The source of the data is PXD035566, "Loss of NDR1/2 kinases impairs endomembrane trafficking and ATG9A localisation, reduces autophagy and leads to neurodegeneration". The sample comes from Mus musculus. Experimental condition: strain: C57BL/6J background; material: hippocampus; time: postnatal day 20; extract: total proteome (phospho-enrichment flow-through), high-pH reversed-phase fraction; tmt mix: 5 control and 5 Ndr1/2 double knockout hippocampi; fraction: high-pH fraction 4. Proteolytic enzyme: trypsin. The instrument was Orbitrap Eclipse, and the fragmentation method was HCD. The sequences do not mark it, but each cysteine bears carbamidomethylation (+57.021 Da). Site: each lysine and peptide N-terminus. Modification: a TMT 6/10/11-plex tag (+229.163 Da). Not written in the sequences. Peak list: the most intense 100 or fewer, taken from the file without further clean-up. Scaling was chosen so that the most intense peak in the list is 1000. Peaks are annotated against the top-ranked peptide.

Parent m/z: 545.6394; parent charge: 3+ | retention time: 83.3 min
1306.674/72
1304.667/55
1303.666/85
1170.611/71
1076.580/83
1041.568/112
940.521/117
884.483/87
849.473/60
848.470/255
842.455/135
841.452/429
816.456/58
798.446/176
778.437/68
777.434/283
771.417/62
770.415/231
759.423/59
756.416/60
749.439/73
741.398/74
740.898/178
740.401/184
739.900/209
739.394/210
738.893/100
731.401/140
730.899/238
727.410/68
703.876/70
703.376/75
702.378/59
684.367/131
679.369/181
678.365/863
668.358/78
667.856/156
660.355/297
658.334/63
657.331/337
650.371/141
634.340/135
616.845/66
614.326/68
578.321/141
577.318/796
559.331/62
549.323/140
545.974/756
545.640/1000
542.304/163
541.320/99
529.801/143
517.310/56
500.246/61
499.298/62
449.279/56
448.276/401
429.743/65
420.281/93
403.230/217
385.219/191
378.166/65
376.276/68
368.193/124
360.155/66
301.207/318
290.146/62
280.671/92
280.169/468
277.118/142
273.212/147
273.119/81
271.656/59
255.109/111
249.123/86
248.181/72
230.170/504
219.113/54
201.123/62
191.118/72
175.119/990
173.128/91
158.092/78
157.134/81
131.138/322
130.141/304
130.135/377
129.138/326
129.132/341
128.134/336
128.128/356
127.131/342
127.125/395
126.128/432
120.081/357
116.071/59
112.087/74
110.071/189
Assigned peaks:
ion	m/z
imm(R-NH3)	112.087
imm(F)	120.081
reporter	126.128
reporter	127.125
reporter	127.131
reporter	128.128
reporter	128.134
reporter	129.132
reporter	129.138
reporter	130.135
reporter	130.141
reporter	131.138
y1-NH3	158.092
internal-TV-CO	173.128
y1	175.119
internal-TV	201.123
whole tag	230.170
internal-FE-CO	249.123
y4-NH3 2+	271.656
y2-NH3	273.119
a1	273.212
internal-FE	277.118
y4 2+	280.169
y4 2+ 13C	280.671
y2	290.146
b1	301.207
internal-FET-H2O	360.155
internal-FET	378.166
y3-H2O	385.219
y3	403.230
a2	420.281
y7 2+	429.743
b2	448.276
b2 13C	449.279
internal-DRLD	500.246
y9 2+	529.801
y4-H2O	541.320
y4-NH3	542.304
parent 3+	545.640
parent 3+ 13C	545.974
a3	549.323
y4	559.331
b3	577.318
b3 13C	578.321
b9 2+	616.845
a4	650.371
y5-NH3	657.331
y5-NH3 13C	658.334
b4-H2O	660.355
y11 2+	667.856
y11 2+ 13C	668.358
b4	678.365
b4 13C	679.369
b11 2+	730.899
b11 2+ 13C	731.401
a5	749.439
b5-H2O	759.423
y6-NH3	770.415
y6-NH3 13C	771.417
b5	777.434
b5 13C	778.437
y7-NH3	841.452
y7-NH3 13C	842.455
b6	848.470
b6 13C	849.473
y8-NH3	940.521
y9-NH3	1041.568
b8	1076.580
y10-NH3	1170.611
What it could be:
1. AFETVAIDRLDR (prob. 60%)
2. AFETVALDRLDR (prob. 35%)
I/L variants: identical fragment masses.
Observed mass: 1633.896 Da